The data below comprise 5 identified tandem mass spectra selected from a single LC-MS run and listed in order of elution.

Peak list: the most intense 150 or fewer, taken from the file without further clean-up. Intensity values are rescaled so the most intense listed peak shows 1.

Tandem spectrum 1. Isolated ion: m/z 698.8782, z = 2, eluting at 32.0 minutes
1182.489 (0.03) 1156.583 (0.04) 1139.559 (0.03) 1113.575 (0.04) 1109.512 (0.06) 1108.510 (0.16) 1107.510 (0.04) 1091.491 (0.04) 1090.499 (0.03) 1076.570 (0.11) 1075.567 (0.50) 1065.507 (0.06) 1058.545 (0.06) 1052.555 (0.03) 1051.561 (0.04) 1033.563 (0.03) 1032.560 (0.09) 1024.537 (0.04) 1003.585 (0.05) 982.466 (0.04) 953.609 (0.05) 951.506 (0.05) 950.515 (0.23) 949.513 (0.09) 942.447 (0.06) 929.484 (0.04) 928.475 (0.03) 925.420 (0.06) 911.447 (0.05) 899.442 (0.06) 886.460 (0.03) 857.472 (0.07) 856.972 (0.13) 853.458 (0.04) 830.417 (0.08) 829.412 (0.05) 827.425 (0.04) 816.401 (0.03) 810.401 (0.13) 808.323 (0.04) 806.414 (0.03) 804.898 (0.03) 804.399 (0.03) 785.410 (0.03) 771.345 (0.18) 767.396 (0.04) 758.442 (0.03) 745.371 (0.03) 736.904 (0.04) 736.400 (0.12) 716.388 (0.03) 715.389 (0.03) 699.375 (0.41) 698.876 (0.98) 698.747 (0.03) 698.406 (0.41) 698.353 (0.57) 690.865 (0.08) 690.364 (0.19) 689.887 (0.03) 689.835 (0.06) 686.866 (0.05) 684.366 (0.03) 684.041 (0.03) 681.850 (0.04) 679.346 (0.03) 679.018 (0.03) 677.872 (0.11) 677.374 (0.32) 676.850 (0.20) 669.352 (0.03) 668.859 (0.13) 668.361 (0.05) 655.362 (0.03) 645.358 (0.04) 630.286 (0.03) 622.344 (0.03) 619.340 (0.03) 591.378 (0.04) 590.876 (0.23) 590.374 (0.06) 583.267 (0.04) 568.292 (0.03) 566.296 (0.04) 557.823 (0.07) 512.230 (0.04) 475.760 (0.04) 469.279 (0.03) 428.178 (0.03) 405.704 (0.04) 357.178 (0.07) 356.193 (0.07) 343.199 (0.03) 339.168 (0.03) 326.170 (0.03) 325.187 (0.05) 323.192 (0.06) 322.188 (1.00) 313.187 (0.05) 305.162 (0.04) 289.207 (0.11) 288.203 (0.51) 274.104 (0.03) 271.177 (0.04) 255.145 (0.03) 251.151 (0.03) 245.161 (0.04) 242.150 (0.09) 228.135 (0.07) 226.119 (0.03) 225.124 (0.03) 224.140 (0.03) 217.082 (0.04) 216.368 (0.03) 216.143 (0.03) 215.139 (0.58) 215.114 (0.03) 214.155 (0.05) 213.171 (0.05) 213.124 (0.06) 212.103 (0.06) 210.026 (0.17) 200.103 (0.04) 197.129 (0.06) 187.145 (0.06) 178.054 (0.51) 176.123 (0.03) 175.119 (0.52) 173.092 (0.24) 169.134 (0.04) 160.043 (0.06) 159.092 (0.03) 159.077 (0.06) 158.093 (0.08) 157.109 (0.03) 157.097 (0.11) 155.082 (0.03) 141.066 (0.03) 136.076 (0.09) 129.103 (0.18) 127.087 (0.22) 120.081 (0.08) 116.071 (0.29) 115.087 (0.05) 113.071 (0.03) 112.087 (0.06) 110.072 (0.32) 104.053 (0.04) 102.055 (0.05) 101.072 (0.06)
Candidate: [Carbamyl]-LAQLTPHRDFR
How sure: strong
PTMs: carbamylation on the N-terminus | Formula: C61H97N21O17 | Explained intensity: 37% | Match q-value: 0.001 | Protein match: Uncharacterized 37.6 kDa protein in cld 5'region (NITINOP_1650, A0A0S4KQA8) | Observed mass: 1395.742 Da
Interpreted peaks: 101.072 = imm. Q, 110.072 = imm. H, 112.087 = imm. R-17, 120.081 = imm. F, 129.103 = a1, 157.097 = b1, 157.109 = y1-18, 158.093 = y1-17, 175.119 = y1, 176.123 = y1 iso1, 228.135 = b2, 305.162 = y2-17, 313.187 = int. AQL, 322.188 = y2, 323.192 = y2 iso1, 325.187 = int. QLT-18, 339.168 = b3-17, 343.199 = int. QLT, 356.193 = b3, 357.178 = y5-17^2, 405.704 = y6-17^2, 469.279 = b4, 690.364 = parent-17^2, 690.865 = parent-17^2 iso1, 698.876 = parent^2, 699.375 = parent^2 iso1, 810.401 = y6-17, 827.425 = y6, 911.447 = y7-17, 928.475 = y7, 1024.537 = y8-17, 1058.545 = b9-17, 1075.567 = b9, 1076.570 = b9 iso1

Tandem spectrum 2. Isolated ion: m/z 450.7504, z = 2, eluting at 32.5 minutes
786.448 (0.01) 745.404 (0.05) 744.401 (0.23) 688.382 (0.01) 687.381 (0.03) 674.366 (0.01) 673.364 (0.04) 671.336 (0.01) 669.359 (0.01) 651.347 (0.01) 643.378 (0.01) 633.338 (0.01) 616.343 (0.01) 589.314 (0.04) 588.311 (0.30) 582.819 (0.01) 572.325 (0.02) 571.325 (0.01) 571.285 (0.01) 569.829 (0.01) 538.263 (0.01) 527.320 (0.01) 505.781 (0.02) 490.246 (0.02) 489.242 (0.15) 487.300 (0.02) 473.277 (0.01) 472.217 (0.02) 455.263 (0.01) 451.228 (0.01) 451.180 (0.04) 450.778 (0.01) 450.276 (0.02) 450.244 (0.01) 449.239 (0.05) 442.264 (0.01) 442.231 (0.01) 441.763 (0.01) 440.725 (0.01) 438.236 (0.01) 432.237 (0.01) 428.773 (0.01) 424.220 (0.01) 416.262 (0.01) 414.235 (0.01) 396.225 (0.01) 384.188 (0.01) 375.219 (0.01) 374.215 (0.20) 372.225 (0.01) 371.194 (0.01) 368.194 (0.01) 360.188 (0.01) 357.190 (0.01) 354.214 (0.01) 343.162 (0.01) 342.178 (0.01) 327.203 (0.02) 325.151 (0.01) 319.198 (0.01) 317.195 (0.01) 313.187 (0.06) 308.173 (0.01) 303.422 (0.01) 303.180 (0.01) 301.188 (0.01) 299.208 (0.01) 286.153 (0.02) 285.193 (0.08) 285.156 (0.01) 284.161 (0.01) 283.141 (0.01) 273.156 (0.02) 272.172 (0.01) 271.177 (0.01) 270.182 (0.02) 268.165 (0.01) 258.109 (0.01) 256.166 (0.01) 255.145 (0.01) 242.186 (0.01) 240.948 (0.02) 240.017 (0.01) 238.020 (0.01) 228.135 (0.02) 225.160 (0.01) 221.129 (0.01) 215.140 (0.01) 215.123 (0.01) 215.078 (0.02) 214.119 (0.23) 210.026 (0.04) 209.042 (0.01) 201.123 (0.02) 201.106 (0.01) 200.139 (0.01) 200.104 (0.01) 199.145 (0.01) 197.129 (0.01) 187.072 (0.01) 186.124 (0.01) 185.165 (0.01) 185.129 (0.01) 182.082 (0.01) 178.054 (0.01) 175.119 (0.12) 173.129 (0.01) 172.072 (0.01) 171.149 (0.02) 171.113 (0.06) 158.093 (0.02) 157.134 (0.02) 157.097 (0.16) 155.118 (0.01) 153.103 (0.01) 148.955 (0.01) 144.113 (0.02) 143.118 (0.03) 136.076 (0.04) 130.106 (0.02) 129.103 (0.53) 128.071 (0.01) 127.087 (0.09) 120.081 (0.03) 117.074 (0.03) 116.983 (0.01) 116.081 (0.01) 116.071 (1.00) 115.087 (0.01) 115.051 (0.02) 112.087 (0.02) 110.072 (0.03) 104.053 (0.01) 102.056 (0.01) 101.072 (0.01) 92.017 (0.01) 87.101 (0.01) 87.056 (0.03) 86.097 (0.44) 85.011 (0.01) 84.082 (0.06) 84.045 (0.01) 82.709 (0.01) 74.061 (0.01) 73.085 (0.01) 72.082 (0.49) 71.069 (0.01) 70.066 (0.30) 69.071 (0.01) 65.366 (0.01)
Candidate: [Carbamyl]-IGVVDAQR
How sure: strong
PTMs: carbamylation on the N-terminus | Formula: C37H65N13O13 | Explained intensity: 54% | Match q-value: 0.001 | Protein match: Putative Outer membrane chaperone Skp (NITINOP_3136, A0A0S4KUM4) | Observed mass: 899.486 Da
Interpreted peaks: 72.082 = imm. V, 73.085 = imm. V iso1, 84.045 = imm. Q-17, 86.097 = imm. L/I, 87.101 = imm. L/I iso1, 101.072 = imm. Q, 112.087 = imm. R-17, 129.103 = a1, 130.106 = a1 iso1, 157.097 = b1, 158.093 = y1-17, 171.149 = int. VV-28, 175.119 = y1, 186.124 = a2, 187.072 = int. DA, 199.145 = int. VV, 200.104 = int. AQ, 214.119 = b2, 215.123 = b2 iso1, 256.166 = int. GVV, 285.193 = a3, 286.153 = y2-17, 303.180 = y2, 313.187 = b3, 357.190 = y3-17, 371.194 = int. GVVD, 374.215 = y3, 375.219 = y3 iso1, 442.231 = parent-17^2, 472.217 = y4-17, 489.242 = y4, 490.246 = y4 iso1, 571.285 = y5-17, 588.311 = y5, 589.314 = y5 iso1, 687.381 = y6, 688.382 = y6 iso1, 744.401 = y7, 745.404 = y7 iso1

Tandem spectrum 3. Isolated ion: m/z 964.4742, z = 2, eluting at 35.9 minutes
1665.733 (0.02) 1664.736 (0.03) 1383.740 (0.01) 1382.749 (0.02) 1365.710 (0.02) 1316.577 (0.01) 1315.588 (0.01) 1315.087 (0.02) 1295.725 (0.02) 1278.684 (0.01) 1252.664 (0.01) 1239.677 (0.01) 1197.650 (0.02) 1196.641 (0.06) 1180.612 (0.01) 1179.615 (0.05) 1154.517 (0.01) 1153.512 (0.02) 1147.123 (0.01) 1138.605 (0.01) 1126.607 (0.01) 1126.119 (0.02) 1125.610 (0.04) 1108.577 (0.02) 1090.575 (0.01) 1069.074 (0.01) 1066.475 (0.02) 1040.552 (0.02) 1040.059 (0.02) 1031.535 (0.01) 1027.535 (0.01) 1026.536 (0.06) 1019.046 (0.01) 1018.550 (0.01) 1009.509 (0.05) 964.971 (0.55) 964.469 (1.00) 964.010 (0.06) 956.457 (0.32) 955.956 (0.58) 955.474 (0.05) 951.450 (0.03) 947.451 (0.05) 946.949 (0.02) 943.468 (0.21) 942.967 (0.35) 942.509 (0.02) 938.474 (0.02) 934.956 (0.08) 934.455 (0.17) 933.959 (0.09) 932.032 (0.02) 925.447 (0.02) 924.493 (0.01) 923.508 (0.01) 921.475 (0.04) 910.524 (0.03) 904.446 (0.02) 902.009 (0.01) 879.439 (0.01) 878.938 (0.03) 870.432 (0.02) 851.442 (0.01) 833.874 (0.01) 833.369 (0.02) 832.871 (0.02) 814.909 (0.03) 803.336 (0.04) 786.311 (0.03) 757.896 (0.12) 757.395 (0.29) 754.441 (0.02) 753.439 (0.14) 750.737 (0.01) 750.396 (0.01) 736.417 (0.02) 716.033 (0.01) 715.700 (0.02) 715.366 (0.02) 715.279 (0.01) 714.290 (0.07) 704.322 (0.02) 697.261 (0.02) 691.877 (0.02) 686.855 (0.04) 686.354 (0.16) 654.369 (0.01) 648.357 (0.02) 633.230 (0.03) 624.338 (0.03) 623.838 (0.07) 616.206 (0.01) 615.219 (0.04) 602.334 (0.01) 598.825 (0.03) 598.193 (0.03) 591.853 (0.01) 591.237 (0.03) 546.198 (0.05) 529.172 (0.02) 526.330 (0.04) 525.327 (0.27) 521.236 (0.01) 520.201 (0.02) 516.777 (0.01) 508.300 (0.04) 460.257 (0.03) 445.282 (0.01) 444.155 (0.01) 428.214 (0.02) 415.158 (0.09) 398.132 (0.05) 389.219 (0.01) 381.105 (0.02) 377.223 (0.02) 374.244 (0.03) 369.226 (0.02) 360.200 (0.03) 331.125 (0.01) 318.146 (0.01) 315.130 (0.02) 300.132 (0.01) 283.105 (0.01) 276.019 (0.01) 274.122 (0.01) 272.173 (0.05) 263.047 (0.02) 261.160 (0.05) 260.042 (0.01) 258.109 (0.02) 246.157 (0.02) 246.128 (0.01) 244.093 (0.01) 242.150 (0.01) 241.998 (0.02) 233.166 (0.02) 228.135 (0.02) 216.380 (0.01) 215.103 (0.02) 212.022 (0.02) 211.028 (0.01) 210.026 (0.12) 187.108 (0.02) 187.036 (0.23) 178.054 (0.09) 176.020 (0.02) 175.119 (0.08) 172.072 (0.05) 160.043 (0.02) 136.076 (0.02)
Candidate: [Carbamyl]-QQDMSVAVASDVEPRPR
How sure: strong
PTMs: carbamylation on the N-terminus | Formula: C78H130N26O29S | Explained intensity: 60% | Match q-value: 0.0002 | Protein match: Lipoprotein (NITINOP_0116, A0A0S4KRY2) | Observed mass: 1926.934 Da
Interpreted peaks: 172.072 = b1, 175.119 = y1, 187.108 = int. SV, 215.103 = int. DV, 242.150 = int. AVA, 244.093 = int. QD, 272.173 = y2, 283.105 = b2-17, 300.132 = b2, 398.132 = b3-17, 415.158 = b3, 508.300 = y4-17, 525.327 = y4, 526.330 = y4 iso1, 529.172 = b4-17, 546.198 = b4, 598.825 = y11^2, 615.219 = b5-18, 616.206 = b5-17, 633.230 = b5, 648.357 = y12^2, 654.369 = y5, 691.877 = y13^2, 714.290 = b6-18, 715.279 = b6-17, 736.417 = y6-17, 753.439 = y6, 754.441 = y6 iso1, 757.395 = y14^2, 757.896 = y14^2 iso1, 786.311 = b7-17, 803.336 = b7, 814.909 = y15^2, 851.442 = y7-17, 870.432 = y16-17^2, 878.938 = y16^2, 879.439 = y16^2 iso1, 938.474 = y8-17, 955.474 = parent-18^2, 955.956 = parent-17^2, 956.457 = parent-17^2 iso1, 964.469 = parent^2, 964.971 = parent^2 iso1, 1009.509 = y9-17, 1026.536 = y9, 1027.535 = y9 iso1, 1108.577 = y10-17, 1125.610 = y10, 1126.607 = y10 iso1, 1179.615 = y11-17, 1180.612 = y11-17 iso1, 1196.641 = y11, 1197.650 = y11 iso1, 1278.684 = y12-17, 1365.710 = y13-17, 1382.749 = y13, 1383.740 = y13 iso1

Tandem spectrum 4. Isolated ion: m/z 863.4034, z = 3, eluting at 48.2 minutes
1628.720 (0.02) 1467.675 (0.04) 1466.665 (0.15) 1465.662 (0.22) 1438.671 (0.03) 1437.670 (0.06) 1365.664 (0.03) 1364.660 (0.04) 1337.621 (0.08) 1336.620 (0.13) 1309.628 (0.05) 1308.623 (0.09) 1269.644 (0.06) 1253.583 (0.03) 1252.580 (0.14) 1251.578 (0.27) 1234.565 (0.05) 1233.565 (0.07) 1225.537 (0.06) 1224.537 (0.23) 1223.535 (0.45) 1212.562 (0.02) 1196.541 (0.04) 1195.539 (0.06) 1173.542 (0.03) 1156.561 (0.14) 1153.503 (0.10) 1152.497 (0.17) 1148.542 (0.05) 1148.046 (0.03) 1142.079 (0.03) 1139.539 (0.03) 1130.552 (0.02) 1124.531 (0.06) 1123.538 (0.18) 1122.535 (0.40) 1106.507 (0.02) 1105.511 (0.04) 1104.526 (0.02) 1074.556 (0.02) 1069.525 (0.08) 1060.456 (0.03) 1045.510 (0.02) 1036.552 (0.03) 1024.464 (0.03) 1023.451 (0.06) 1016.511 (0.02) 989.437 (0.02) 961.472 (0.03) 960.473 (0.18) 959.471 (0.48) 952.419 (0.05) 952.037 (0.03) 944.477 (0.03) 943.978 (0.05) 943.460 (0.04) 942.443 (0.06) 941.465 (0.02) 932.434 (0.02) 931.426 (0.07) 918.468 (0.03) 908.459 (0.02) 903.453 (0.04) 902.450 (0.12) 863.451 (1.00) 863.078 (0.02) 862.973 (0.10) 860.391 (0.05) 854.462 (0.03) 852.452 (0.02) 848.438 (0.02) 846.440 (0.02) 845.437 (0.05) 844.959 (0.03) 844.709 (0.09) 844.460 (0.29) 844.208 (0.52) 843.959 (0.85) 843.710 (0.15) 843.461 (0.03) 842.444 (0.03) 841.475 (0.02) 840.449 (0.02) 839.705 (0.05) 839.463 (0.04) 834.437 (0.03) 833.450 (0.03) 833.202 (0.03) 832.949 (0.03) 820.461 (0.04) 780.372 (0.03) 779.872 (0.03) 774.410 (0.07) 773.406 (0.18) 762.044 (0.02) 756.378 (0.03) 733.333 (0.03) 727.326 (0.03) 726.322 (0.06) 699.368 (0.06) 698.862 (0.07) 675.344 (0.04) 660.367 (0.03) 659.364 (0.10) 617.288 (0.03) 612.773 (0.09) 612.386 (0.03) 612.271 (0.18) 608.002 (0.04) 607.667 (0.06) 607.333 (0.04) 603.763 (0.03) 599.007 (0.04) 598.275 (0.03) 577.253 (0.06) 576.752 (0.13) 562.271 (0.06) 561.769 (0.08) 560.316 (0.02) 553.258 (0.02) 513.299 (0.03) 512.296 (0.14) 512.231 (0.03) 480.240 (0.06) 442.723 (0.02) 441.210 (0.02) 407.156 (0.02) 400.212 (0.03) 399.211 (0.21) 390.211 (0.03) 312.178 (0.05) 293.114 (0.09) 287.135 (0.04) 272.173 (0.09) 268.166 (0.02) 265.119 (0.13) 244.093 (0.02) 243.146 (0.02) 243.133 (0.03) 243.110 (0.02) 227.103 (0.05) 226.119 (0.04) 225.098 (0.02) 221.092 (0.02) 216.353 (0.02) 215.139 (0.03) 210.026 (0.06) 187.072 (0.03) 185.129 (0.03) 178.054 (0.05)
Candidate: YENYRPEAEAIEYGENFISHR picked at isotope +1
How sure: very strong
PTMs: none | Formula: C115H163N31O38 | Explained intensity: 55% | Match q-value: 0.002 | Protein match: Nitrite oxidoreductase, alpha subunit (nxrA, A0A0S4KRS1) | Observed mass: 2587.188 Da (M+1 peak)
Interpreted peaks: 185.129 = int. AI, 187.072 = int. GE, 215.139 = int. IE-28, 221.092 = int. YG, 225.098 = int. SH, 227.103 = int. PE, 243.133 = int. IE, 244.093 = int. EN, 265.119 = a2, 293.114 = b2, 312.178 = y2, 399.211 = y3, 400.212 = y3 iso1, 407.156 = b3, 442.723 = y7-18^2, 480.240 = y8^2, 512.231 = b8^2, 512.296 = y4, 513.299 = y4 iso1, 553.258 = y9-17^2, 561.769 = y9^2, 562.271 = y9^2 iso1, 576.752 = b9^2, 577.253 = b9^2 iso1, 603.763 = b10-17^2, 612.271 = b10^2, 612.773 = b10^2 iso1, 617.288 = y10-18^2, 659.364 = y5, 660.367 = y5 iso1, 726.322 = b5, 727.326 = b5 iso1, 733.333 = b12^2, 756.378 = y6-17, 773.406 = y6, 774.410 = y6 iso1, 902.450 = y7, 903.453 = y7 iso1, 941.465 = y8-18, 942.443 = y8-17, 952.419 = b7, 959.471 = y8, 960.473 = y8 iso1, 961.472 = y8 iso2, 1023.451 = b8, 1104.526 = y9-18, 1105.511 = y9-17, 1106.507 = y9-17 iso1, 1122.535 = y9, 1123.538 = y9 iso1, 1139.539 = y19-17^2, 1148.046 = y19^2, 1148.542 = y19^2 iso1, 1152.497 = b9, 1153.503 = b9 iso1, 1195.539 = a10, 1196.541 = a10 iso1, 1212.562 = y20^2, 1223.535 = b10, 1224.537 = b10 iso1, 1225.537 = b10 iso2, 1233.565 = y10-18, 1234.565 = y10-18 iso1, 1251.578 = y10, 1252.580 = y10 iso1, 1253.583 = y10 iso2, 1308.623 = a11, 1309.628 = a11 iso1, 1336.620 = b11, 1337.621 = b11 iso1, 1364.660 = y11, 1365.664 = y11 iso1, 1437.670 = a12, 1438.671 = a12 iso1, 1465.662 = b12, 1466.665 = b12 iso1, 1467.675 = b12 iso2, 1628.720 = b13

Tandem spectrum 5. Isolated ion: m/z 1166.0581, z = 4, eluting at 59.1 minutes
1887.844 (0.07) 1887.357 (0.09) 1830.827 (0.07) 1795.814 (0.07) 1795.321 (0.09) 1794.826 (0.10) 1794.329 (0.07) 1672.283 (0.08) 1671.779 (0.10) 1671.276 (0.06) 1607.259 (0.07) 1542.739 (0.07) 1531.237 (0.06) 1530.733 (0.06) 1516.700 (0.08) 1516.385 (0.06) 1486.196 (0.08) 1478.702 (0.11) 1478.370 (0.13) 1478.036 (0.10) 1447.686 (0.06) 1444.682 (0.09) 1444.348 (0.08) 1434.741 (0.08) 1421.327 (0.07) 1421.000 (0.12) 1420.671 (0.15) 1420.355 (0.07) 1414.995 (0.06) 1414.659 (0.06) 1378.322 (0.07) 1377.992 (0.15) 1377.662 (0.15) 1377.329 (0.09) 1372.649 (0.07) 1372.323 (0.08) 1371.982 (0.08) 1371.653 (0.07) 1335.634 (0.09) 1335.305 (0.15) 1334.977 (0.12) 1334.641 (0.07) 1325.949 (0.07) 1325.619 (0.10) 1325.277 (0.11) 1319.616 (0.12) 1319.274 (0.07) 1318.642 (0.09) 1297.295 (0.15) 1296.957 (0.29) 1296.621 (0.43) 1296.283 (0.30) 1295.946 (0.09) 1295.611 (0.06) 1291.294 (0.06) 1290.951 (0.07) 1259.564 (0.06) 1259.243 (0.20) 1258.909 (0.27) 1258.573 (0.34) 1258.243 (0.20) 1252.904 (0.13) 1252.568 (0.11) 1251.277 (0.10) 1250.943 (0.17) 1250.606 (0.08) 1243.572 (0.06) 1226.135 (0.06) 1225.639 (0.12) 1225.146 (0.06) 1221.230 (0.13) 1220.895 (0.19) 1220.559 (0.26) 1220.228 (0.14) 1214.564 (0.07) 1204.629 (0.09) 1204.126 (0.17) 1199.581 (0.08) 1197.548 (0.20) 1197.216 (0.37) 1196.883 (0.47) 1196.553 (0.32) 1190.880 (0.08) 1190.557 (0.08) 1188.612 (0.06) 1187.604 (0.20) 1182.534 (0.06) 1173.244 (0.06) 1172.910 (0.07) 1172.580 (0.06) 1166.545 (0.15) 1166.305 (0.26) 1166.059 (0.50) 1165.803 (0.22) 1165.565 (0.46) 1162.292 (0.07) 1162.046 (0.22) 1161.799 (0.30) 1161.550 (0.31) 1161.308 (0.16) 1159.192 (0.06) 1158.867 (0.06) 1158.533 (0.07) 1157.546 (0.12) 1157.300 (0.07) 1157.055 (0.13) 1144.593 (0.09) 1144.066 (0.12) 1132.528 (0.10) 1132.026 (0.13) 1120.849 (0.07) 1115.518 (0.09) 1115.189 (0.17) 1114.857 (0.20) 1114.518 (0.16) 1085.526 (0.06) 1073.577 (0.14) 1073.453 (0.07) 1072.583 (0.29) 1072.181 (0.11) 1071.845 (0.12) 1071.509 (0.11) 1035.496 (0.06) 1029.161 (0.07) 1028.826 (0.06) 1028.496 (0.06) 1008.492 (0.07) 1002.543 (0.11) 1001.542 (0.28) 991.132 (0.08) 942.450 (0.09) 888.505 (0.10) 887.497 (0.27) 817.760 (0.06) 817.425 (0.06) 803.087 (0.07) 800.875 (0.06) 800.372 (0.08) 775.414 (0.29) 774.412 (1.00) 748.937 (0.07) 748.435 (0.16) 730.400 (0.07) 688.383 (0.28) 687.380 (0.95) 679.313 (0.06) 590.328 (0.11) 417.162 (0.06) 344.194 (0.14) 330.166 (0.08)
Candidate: IDTAEQDHYAGRIEGLNWVLDRC[Carbamidomethyl]QELEEMDANLSPSSLQR picked at isotope +2
How sure: very strong
PTMs: carbamidomethylation on C23 | Formula: C196H308N58O70S2 | Explained intensity: 67% | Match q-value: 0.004 | Protein match: Uncharacterized protein (NITINOP_0868, A0A0S4KN20) | Observed mass: 4660.203 Da (M+2 peak)
Interpreted peaks: 330.166 = b3, 344.194 = y6^2, 417.162 = int. DTAE, 590.328 = y5, 679.313 = b12^2, 687.380 = y6, 688.383 = y6 iso1, 774.412 = y7, 775.414 = y7 iso1, 800.372 = b14^2, 800.875 = b14^2 iso1, 887.497 = y8, 888.505 = y8 iso1, 942.450 = b17^2, 1001.542 = y9, 1002.543 = y9 iso1, 1028.496 = b26^3, 1028.826 = b26^3 iso1, 1029.161 = b26^3 iso2, 1035.496 = b18^2, 1071.509 = b27^3, 1071.845 = b27^3 iso1, 1072.181 = b27^3 iso2, 1072.583 = y10, 1073.453 = b9, 1073.577 = y10 iso1, 1114.518 = b28^3, 1114.857 = b28^3 iso1, 1115.189 = b28^3 iso2, 1115.518 = b28^3 iso3, 1132.026 = y19^2, 1132.528 = y19^2 iso1, 1161.308 = parent-17^4, 1161.550 = parent-17^4 iso1, 1161.799 = parent-17^4 iso2, 1162.046 = parent-17^4 iso3, 1172.580 = y30^3, 1172.910 = y30^3 iso1, 1173.244 = y30^3 iso2, 1187.604 = y11, 1188.612 = y11 iso1, 1190.557 = b21-17^2, 1196.553 = b30^3, 1196.883 = b30^3 iso1, 1197.216 = b30^3 iso2, 1197.548 = b30^3 iso3, 1220.228 = b31^3, 1220.559 = b31^3 iso1, 1220.895 = b31^3 iso2, 1221.230 = b31^3 iso3, 1250.606 = y32^3, 1250.943 = y32^3 iso1, 1251.277 = y32^3 iso2, 1258.243 = b32^3, 1258.573 = b32^3 iso1, 1258.909 = b32^3 iso2, 1259.243 = b32^3 iso3, 1295.611 = y22^2, 1296.283 = y33^3, 1296.621 = y33^3 iso1, 1296.957 = y33^3 iso2, 1297.295 = y33^3 iso3, 1318.642 = y12, 1334.641 = y34^3, 1334.977 = y34^3 iso1, 1335.305 = y34^3 iso2, 1335.634 = y34^3 iso3, 1377.329 = y35^3, 1377.662 = y35^3 iso1, 1377.992 = y35^3 iso2, 1378.322 = y35^3 iso3, 1420.355 = y36^3, 1447.686 = y13, 1530.733 = y26^2, 1531.237 = y26^2 iso1, 1671.276 = b28^2, 1671.779 = b28^2 iso1, 1672.283 = b28^2 iso2, 1794.329 = b30^2, 1794.826 = b30^2 iso1, 1795.321 = b30^2 iso2, 1795.814 = b30^2 iso3

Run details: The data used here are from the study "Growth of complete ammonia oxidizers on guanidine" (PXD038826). Biological source: Candidatus Nitrospira inopinata. Enzyme used for proteolysis: trypsin. How were the spectra acquired? On Q Exactive HF, using HCD.